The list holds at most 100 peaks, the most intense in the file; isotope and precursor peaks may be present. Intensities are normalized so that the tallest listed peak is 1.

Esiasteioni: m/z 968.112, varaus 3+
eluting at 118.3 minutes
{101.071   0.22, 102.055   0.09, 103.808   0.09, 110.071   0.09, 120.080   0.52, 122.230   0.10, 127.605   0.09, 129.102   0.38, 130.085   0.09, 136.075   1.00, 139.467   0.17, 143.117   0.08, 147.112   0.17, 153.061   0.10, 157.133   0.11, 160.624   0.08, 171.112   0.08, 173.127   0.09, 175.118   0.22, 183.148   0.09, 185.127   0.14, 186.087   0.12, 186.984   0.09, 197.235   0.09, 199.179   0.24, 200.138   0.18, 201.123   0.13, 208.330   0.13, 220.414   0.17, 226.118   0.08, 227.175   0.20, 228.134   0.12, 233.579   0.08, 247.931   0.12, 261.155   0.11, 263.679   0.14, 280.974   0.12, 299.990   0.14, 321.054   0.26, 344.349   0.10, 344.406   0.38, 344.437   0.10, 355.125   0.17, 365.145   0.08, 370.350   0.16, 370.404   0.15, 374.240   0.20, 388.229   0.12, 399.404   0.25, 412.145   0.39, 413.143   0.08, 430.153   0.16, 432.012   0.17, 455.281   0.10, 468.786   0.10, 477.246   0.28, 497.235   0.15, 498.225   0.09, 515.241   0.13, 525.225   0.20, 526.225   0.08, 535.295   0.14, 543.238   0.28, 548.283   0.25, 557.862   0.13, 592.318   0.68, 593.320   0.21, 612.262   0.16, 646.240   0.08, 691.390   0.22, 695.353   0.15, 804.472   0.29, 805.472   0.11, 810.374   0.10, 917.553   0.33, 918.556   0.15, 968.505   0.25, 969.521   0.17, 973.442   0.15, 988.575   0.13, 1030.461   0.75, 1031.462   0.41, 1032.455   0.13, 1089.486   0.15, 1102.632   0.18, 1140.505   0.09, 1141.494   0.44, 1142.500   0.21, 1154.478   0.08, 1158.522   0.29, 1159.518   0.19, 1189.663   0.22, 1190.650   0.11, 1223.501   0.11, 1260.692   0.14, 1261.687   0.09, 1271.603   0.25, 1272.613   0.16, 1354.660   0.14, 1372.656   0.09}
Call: EDQGISFTEFSYNLLQGYDFACLNK (0.99)
Calculated monoisotopic mass: 2901.3167 Da
Share of listed intensity explained: 45%
Protein match: Tyrosine--tRNA ligase (tyrS, P0AGK0)
Observed mass: 2901.314 Da
Residues whose order the peaks leave open: E1-G4, S6-F10, S11-L14
Assigned peaks: [(101.071, "imm(Q)"), (102.055, "a1"), (120.080, "imm(F)"), (129.102, "y1-H2O"), (130.085, "y1-NH3"), (136.075, "imm(Y)"), (147.112, "y1"), (261.155, "y2"), (355.125, "b3-H2O"), (365.145, "internal-SYN"), (374.240, "y3"), (412.145, "b4-H2O"), (430.153, "b4"), (477.246, "y4"), (515.241, "a5"), (525.225, "b5-H2O"), (526.225, "b5-H2O isotope"), (543.238, "b5"), (548.283, "y5"), (612.262, "b6-H2O"), (695.353, "y6"), (810.374, "y7"), (973.442, "y8"), (1030.461, "y9"), (1031.462, "y9 isotope"), (1140.505, "y10-H2O"), (1141.494, "y10-NH3"), (1142.500, "y10-NH3 isotope"), (1154.478, "b10"), (1158.522, "y10"), (1159.518, "y10 isotope"), (1223.501, "b11-H2O"), (1271.603, "y11"), (1272.613, "y11 isotope")]

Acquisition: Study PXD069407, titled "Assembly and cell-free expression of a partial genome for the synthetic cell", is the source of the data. The sample: material: cell-free expression reaction (PURE system); time: 16 h at 37 °C; extract: tryptic digest. Digestion: trypsin. The mass spectrometer was Q Exactive.